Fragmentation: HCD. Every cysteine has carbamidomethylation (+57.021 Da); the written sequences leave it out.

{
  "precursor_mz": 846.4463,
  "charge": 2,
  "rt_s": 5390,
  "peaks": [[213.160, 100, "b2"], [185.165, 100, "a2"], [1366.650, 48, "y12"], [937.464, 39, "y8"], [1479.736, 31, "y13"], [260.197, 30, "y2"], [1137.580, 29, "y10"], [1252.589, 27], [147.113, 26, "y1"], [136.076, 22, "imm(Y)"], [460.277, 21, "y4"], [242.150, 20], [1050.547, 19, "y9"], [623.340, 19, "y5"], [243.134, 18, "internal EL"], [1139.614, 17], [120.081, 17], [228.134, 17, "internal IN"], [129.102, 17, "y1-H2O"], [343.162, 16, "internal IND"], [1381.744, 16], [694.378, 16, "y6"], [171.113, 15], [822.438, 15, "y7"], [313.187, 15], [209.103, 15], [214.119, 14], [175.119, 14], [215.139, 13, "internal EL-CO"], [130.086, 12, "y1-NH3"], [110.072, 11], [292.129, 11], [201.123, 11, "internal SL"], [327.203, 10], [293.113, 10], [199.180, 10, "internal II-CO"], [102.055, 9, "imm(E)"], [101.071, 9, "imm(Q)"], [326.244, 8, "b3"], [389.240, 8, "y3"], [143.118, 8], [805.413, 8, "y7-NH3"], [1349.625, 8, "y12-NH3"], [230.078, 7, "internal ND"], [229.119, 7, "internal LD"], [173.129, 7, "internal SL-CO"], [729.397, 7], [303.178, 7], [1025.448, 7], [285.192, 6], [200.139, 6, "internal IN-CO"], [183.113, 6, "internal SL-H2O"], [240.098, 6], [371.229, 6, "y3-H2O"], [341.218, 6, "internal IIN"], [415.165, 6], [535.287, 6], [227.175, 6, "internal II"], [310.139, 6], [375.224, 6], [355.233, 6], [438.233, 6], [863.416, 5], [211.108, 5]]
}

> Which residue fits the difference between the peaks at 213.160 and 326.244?
The peaks are 113.084 apart, matching leucine or isoleucine (L/I) with residue mass 113.084.

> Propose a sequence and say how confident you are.
VIINDSLDQAYAELK [confident]

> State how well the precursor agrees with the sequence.
theoretical_mz=846.4462; error=+0.2 ppm.

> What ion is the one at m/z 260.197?
The signal at m/z 260.197 corresponds to y2, namely the last 2 residues (LK), charge 1+.